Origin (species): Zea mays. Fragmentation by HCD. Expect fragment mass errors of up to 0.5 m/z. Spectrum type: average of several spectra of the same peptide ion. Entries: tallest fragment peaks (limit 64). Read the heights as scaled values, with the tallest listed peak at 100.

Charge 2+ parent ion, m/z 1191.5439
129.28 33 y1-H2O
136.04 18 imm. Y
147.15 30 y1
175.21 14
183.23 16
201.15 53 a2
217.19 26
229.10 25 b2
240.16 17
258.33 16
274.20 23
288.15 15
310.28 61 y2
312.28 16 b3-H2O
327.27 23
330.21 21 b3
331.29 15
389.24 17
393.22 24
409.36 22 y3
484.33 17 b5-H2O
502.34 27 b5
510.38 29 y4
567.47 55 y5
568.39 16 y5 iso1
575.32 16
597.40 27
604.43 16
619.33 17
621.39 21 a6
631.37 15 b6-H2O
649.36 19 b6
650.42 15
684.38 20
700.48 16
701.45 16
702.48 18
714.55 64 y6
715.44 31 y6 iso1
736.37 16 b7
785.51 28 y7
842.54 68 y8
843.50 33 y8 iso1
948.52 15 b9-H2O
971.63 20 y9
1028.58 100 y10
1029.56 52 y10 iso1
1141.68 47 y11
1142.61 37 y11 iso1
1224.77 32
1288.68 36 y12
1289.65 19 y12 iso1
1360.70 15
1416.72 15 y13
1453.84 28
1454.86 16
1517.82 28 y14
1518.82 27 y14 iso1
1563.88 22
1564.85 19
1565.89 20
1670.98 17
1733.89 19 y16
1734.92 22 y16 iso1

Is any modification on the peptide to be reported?
Yep: oxidation on M11.

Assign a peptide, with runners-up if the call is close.
DITDGFSETQM(+15.99)LGEGAFGTVYK
Estimated confidence: very high, 99%
Lower-ranked matches: none in contention

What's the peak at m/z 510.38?
The ion at m/z 510.38 is y4, corresponding to the last 4 residues (TVYK), charge 1+.

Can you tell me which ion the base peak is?
Ion: y10. m/z: 1028.58. Corresponds to the last 10 residues (GEGAFGTVYK), charge 1+.